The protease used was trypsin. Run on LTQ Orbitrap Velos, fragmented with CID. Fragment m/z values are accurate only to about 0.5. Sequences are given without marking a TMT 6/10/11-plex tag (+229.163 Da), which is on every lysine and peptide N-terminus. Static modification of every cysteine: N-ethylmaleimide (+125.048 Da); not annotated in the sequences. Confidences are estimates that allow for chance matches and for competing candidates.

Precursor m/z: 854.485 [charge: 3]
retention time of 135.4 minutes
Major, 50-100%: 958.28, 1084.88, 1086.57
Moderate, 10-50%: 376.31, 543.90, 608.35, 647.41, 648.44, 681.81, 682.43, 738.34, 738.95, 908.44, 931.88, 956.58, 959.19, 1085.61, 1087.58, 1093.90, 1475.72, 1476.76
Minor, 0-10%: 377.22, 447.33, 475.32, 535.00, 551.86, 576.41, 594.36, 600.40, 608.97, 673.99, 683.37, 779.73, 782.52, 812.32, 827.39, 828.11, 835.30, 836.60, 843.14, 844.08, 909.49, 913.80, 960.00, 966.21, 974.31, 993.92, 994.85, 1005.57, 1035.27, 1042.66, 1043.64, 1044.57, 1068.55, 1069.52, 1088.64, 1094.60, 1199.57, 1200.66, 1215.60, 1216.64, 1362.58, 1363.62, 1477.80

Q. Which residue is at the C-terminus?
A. Lysine, symbol K.

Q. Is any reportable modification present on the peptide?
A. No, none.

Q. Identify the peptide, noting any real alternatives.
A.
#1 SFSLDEPPLFIPDNIATVK | confident

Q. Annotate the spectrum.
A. 376.31 is y1, 377.22 is y1 M+1, 475.32 is y2, 543.90 is y8^2+, 576.41 is y3, 600.40 is y9^2+, 608.35 is b9^2+, 647.41 is y4, 648.44 is y4 M+1, 673.99 is y10^2+, 681.81 is b10^2+, 738.34 is b11^2+, 827.39 is y13^2+, 908.44 is b6, 909.49 is b6 M+1, 958.28 is b15^2+, 993.92 is b16^2+, 1005.57 is b7, 1068.55 is y8-H2O, 1069.52 is y8-NH3, 1084.88 is b18-H2O^2+, 1086.57 is y8, 1087.58 is y8 M+1, 1093.90 is b18^2+, 1199.57 is y9, 1200.66 is y9 M+1, 1215.60 is b9, 1216.64 is b9 M+1, 1362.58 is b10, 1363.62 is b10 M+1, 1475.72 is b11